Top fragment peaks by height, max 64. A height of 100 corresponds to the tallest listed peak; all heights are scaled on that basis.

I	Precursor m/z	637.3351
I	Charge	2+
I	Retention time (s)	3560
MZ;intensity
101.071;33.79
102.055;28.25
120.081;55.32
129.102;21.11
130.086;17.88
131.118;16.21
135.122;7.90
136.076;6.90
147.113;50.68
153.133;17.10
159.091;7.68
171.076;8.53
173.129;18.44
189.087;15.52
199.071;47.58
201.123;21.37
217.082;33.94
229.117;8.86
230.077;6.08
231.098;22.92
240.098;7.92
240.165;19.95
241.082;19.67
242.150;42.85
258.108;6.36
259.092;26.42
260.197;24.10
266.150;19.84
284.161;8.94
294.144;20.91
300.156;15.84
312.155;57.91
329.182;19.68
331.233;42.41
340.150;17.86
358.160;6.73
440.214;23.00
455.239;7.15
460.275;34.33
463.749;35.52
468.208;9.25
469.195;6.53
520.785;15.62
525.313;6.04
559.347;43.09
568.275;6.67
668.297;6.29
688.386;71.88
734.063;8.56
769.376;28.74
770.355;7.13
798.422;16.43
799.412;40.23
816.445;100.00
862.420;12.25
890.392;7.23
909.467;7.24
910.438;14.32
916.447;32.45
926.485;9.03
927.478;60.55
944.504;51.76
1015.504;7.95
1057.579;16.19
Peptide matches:
#1 ESLQQEVEALK (99%)
PTMs: none; Precursor error: -0.4 ppm; Intensity explained: 70%; Backbone bonds with an ion: 9 of 10
Identified fragments: imm(Q) at 101.071 | a_1 at 102.055 | y_1-H2O at 129.102 | y_1-NH3 at 130.086 | y_1 at 147.113 | internal SL-CO at 173.129 | a_2 at 189.087 | b_2-H2O at 199.071 | internal SL at 201.123 | b_2 at 217.082 | internal EV at 229.117 | internal QE-H2O at 240.098 | internal LQ at 242.150 | internal QE at 258.108 | y_2 at 260.197 | internal VEA at 300.156 | b_3-H2O at 312.155 | internal SLQ at 329.182 | y_3 at 331.233 | internal EVE-H2O at 340.150 | internal EVE at 358.160 | b_4-H2O at 440.214 | y_4 at 460.275 | y_8-H2O^2 at 463.749 | y_9-NH3^2 at 520.785 | y_5 at 559.347 | b_5-H2O at 568.275 | y_6 at 688.386 | y_7-NH3 at 799.412 | y_7 at 816.445 | y_8-H2O at 926.485 | y_8-NH3 at 927.478 | y_8 at 944.504 | y_9 at 1057.579

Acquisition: Taxonomy: Homo sapiens. Conditions of this sample: strain: HCA2-hTert; material: primary fibroblasts; genotype: ATG7 knockout; treatment: heavy SILAC labeling (13C6 Arg, 13C6 Lys); time: 6 days of labeling; medium: SILAC MEM with 15% dialyzed FBS; setting: confluent quiescent culture. Fragmentation method: HCD.